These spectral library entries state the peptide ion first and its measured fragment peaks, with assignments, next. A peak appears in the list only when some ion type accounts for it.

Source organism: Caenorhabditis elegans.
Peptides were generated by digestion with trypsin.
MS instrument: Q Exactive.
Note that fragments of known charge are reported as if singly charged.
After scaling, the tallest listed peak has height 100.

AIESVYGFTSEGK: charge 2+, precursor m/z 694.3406
x=157.133 y=43 "a2"
x=185.129 y=30 "b2"
x=420.203 y=12 "y4"
x=725.349 y=26 "y7"
x=888.406 y=100 "y8"
x=987.495 y=16 "y9"
x=1074.520 y=31 "y10"
Probability: 0.99

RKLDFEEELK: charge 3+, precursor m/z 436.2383
x=147.113 y=92 "y1"
x=241.080 y=9 "int(EE-H2O)"
x=257.161 y=56 "b4 2+"
x=259.093 y=18 "int(EE)"
x=260.196 y=100 "y2"
x=389.238 y=9 "y3"
x=395.216 y=9 "b6 2+"
x=459.739 y=8 "b7 2+"
x=500.269 y=12 "y4-H2O"
x=513.316 y=54 "b4"
x=518.282 y=31 "y4"
x=632.387 y=82 "a5"
x=647.323 y=28 "y5"
x=660.384 y=10 "b5"
x=794.394 y=14 "y6"
x=918.471 y=18 "b7"
x=1047.510 y=28 "b8"
Probability: 0.99

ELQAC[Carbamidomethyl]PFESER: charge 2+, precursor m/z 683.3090
x=158.092 y=2 "y1-NH3"
x=175.118 y=22 "y1"
x=215.139 y=24 "a2"
x=225.122 y=9 "b2-H2O"
x=304.162 y=3 "y2"
x=353.182 y=40 "b3-H2O"
x=371.193 y=3 "b3"
x=382.682 y=7 "y6 2+"
x=391.193 y=5 "y3"
x=424.218 y=14 "b4-H2O"
x=667.308 y=3 "y5"
x=764.354 y=100 "y6"
x=924.385 y=45 "y7"
x=995.425 y=66 "y8"
x=1105.475 y=11 "y9-H2O"
x=1123.485 y=6 "y9"
Probability: 0.99

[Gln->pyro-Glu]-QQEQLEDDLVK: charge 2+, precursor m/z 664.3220
x=147.112 y=47 "y1"
x=212.103 y=19 "a2"
x=240.097 y=84 "b2"
x=246.179 y=9 "y2"
x=352.114 y=30 "b3-NH3"
x=369.141 y=41 "b3"
x=386.167 y=36 "int(QEQ)"
x=471.253 y=11 "y8-H2O 2+"
x=474.289 y=8 "y4"
x=497.199 y=48 "b4"
x=589.320 y=25 "y5"
x=610.278 y=7 "b5"
x=700.347 y=9 "y6-H2O"
x=718.362 y=100 "y6"
x=831.447 y=67 "y7"
x=942.473 y=11 "y8-NH3"
Probability: 0.99

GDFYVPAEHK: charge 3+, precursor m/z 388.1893
x=145.060 y=18 "a2"
x=147.113 y=7 "y1"
x=173.055 y=13 "b2"
x=266.161 y=17 "y2-H2O"
x=282.149 y=13 "y5-H2O 2+"
x=284.172 y=16 "y2"
x=291.155 y=22 "y5 2+"
x=320.123 y=12 "b3"
x=395.204 y=4 "y3-H2O"
x=466.240 y=3 "y4-H2O"
x=484.251 y=6 "y4"
x=563.291 y=5 "y5-H2O"
x=581.305 y=100 "y5"
x=680.371 y=10 "y6"
Probability: 0.99